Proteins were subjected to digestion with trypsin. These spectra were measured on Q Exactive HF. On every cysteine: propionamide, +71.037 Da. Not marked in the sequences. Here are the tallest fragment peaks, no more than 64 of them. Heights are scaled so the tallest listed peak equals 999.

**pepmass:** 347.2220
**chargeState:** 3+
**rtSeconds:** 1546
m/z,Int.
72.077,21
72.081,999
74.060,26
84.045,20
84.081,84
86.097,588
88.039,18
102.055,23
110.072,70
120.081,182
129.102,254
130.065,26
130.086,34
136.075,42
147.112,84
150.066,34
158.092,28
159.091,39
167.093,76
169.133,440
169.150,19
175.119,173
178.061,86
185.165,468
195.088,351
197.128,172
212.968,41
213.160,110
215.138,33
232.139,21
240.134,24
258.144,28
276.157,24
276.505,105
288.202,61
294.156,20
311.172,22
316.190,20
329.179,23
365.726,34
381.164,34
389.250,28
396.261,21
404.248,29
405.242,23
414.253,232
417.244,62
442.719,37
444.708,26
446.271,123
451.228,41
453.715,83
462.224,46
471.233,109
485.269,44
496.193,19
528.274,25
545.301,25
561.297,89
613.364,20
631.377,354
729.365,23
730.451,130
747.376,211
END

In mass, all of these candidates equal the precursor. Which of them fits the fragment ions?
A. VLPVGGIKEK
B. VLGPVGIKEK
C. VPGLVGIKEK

A - VLPVGGIKEK. How many b and y ions does each candidate match? 10 for A, 6 for B and 5 for C.

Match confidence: confident
Matched peaks: 72.081 -> immonium V, 74.060 -> y1++, 84.045 -> immonium E-H2O, 84.081 -> immonium K-NH3, 86.097 -> immonium L/I, 102.055 -> immonium E, 129.102 -> y1-H2O, 130.086 -> y1-NH3, 147.112 -> y1, 169.133 -> internal-PV-CO, 185.165 -> a2, 197.128 -> internal-PV, 213.160 -> b2, 258.144 -> y2-H2O, 276.157 -> y2, 276.505 -> y8+++, 311.172 -> internal-PVGG, 316.190 -> y6++, 365.726 -> y7++, 404.248 -> y3, 405.242 -> y8-H2O++, 414.253 -> y8++, 613.364 -> y6-H2O, 631.377 -> y6, 730.451 -> y7
Probable co-eluting peptide: VGHWDGTIR/3 at m/z 347.51, with 175.119 -> y1, 288.202 -> y2, 294.156 -> b3, 389.250 -> y3, 446.271 -> y4, 561.297 -> y5, 747.376 -> y6